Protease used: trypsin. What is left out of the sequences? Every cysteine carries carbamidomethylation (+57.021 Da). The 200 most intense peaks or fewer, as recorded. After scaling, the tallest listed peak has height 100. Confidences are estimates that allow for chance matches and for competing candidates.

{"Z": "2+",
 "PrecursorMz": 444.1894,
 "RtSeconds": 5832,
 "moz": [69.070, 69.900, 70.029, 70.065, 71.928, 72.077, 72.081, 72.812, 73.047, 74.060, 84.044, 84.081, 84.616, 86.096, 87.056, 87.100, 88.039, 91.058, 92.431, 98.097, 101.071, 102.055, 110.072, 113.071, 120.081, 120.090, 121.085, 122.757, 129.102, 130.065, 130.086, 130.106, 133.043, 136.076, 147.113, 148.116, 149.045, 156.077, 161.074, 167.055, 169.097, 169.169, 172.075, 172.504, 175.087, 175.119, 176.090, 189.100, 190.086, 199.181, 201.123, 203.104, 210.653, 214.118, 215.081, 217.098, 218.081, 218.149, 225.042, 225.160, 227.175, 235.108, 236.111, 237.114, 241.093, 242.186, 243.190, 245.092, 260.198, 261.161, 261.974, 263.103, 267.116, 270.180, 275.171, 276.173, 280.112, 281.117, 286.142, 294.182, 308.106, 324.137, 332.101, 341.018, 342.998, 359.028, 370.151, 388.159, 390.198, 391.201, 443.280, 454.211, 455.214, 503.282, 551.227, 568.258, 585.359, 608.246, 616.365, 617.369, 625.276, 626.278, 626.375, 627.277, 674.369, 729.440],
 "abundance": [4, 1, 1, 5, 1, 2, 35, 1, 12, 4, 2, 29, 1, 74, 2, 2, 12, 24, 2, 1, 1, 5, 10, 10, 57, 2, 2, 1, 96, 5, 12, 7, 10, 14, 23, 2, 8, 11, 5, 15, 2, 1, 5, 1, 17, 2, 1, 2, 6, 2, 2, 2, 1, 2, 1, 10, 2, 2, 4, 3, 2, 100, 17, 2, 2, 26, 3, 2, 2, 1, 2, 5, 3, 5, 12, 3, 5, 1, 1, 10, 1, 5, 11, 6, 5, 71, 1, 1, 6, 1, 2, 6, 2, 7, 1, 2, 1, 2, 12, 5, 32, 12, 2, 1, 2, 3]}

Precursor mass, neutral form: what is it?
The m/z less the proton mass (1.00728), all multiplied by 2, is 886.364 Da.

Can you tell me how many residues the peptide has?
The peptide has 7 residues.

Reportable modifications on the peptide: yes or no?
No reportable modification.

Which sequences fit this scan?
* DFGNCFK	secure

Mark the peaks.
147.113: y1 | 294.182: y2 | 454.211: y3 | 568.258: y4 | 625.276: y5 | 263.103: b2 | 129.102: y1-H2O | 130.086: y1-NH3 | 276.173: y2-H2O | 551.227: y4-NH3 | 608.246: y5-NH3 | 245.092: b2-H2O | 88.039: a1 | 235.108: a2 | 332.101: GNC internal | 84.081: imm. K-NH3 | 87.056: imm. N | 120.081: imm. F | 133.043: imm. C(cam) | 121.085: imm. F iso1 | 130.106: y1-H2O iso1 | 148.116: y1 iso1 | 236.111: a2 iso1 | 237.114: a2 iso2 | 455.214: y3 iso1 | 626.278: y5 iso1 | 627.277: y5 iso2